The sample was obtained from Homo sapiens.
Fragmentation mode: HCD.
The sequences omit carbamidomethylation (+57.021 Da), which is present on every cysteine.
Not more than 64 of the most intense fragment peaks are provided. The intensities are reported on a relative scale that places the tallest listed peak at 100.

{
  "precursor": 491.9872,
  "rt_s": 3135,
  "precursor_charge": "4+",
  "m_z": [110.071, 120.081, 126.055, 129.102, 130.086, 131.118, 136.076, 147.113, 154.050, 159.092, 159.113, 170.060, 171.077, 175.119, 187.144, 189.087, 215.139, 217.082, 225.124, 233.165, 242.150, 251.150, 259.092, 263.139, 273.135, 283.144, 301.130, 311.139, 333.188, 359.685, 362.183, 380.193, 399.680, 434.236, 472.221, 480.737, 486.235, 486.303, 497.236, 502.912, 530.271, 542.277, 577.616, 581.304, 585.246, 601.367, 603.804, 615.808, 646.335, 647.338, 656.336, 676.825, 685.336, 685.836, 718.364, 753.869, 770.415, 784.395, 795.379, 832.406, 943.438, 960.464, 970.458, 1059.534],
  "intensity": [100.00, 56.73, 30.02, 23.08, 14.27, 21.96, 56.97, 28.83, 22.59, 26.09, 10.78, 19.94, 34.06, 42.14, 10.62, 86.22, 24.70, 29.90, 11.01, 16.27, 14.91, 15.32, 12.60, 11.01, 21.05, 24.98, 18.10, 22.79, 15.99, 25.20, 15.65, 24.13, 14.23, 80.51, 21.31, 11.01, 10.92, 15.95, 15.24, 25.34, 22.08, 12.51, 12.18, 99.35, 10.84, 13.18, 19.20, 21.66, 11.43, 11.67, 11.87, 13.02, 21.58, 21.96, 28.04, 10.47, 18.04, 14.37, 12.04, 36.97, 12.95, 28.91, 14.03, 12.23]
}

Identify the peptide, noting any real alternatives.
SEELHYFVQNHFTSAR
Estimated confidence: almost certain

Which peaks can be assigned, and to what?
175.12 = y1+ +R, 333.19 = y3+ +SA, 434.24 = y4+ +T, 581.30 = y5+ +F, 718.36 = y6+ +H, 359.69 = y6++, 832.41 = y7+ +N, 960.46 = y8+ +Q, 480.74 = y8++, 1059.53 = y9+ +V, 530.27 = y9++, 603.80 = y10++ +F, 685.34 = y11++ +Y, 753.87 = y12++ +H, 502.91 = y12+++, 217.08 = b2+ +SE, 943.44 = y8-NH3+, 472.22 = y8-NH3++, 676.83 = y11-NH3++, 189.09 = a2+, 251.15 = internal LH, 259.09 = internal EE, 273.14 = internal HY-CO, 283.14 = internal YF-CO, 301.13 = internal HY, 311.14 = internal YF, 362.18 = internal ELH-H2O, 380.19 = internal ELH, 110.07 = immonium H, 120.08 = immonium F, 136.08 = immonium Y, 685.84 = y11++ isotope

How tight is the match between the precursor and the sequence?
The m/z calculates to 491.9867, so the error is +1.0 ppm.

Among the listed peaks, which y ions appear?
y1, y3, y4, y5, y6, y7, y8, y9, y10, y11 and y12.

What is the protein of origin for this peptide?
Cytochrome b-c1 complex subunit 2, mitochondrial (UQCRC2, P22695), residues 202 to 217.